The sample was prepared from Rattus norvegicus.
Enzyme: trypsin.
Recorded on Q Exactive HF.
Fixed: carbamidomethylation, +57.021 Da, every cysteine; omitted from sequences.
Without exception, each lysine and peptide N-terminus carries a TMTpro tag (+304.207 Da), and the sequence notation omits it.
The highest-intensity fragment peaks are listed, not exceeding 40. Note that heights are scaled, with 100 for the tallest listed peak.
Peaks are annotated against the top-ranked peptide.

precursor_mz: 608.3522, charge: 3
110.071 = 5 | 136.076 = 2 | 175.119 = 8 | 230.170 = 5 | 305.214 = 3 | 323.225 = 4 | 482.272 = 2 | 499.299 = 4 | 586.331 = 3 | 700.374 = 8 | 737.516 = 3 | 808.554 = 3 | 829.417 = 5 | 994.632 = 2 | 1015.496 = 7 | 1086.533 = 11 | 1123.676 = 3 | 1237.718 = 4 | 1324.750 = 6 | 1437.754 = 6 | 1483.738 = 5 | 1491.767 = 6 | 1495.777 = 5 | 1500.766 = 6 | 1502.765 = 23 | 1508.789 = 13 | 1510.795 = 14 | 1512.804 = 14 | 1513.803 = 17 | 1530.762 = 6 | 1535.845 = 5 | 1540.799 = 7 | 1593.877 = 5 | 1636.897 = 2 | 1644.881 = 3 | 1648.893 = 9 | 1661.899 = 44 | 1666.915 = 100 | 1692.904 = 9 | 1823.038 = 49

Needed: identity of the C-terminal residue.
Arginine, i.e. R.

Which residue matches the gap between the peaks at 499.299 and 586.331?
The distance between the peaks is 87.032, which fits the residue mass of serine (S), 87.032.

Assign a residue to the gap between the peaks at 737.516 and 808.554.
Measured gap 71.038 versus residue mass 71.037: a match to alanine (A).

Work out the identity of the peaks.
- y1 +R, 175.119
- y4 +PNL, 499.299
- y5 +S, 586.331
- y6 +N, 700.374
- y7 +E, 829.417
- y8 +W, 1015.496
- y9 +A, 1086.533
- b1 +K, 737.516
- b2 +A, 808.554
- b3 +W, 994.632
- b4 +E, 1123.676
- b5 +N, 1237.718
- b6 +S, 1324.750
- b8 +PN, 1535.845
- y4-NH3, 482.272
- precursor, 1823.038
- whole tag, 305.214

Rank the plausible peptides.
#1 KAWENSPNLR (0.99)